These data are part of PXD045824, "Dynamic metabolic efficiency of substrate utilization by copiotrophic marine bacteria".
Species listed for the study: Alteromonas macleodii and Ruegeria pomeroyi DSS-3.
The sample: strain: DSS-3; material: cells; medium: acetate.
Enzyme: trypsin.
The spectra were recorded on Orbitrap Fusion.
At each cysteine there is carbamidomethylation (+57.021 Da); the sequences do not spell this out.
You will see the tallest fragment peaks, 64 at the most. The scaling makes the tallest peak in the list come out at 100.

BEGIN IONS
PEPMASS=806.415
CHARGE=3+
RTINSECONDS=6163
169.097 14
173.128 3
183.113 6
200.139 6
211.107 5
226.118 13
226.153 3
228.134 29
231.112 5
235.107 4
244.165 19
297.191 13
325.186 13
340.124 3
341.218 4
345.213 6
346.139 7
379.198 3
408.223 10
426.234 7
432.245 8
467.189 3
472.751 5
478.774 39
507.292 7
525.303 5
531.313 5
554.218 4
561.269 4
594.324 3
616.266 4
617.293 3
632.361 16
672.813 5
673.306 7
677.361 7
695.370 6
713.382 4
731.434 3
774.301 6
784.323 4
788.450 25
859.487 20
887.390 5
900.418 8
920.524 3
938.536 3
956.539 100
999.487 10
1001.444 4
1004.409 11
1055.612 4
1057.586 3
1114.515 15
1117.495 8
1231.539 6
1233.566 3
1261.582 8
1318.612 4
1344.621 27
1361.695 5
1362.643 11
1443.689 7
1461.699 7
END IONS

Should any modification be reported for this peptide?
No, nothing to report.

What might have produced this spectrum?
LNLGYSHDVDFTVPAGVTVSTPK
Assignment confidence: 0.99

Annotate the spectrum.
y2 244.165
y3 345.213
y4 432.245
y5 531.313
y6 632.361
y7 731.434
y8 788.450
y9 859.487
y10 956.539
y10 2+ 478.774
y11 1055.612
b2 228.134
b3 341.218
b8 900.418
b9 999.487
b10 1114.515
b11 1261.582
b12 1362.643
b13 1461.699
y2-H2O 226.153
y10-H2O 938.536
b2-NH3 211.107
b12-H2O 1344.621
b12-H2O 2+ 672.813
b12-NH3 2+ 673.306
b13-H2O 1443.689
a2 200.139
internal-PA 169.097
internal-PAG 226.118
internal-VPAG 325.186
internal-SHD 340.124
internal-PAGVT 426.234
internal-HDVD 467.189
internal-PAGVTV 525.303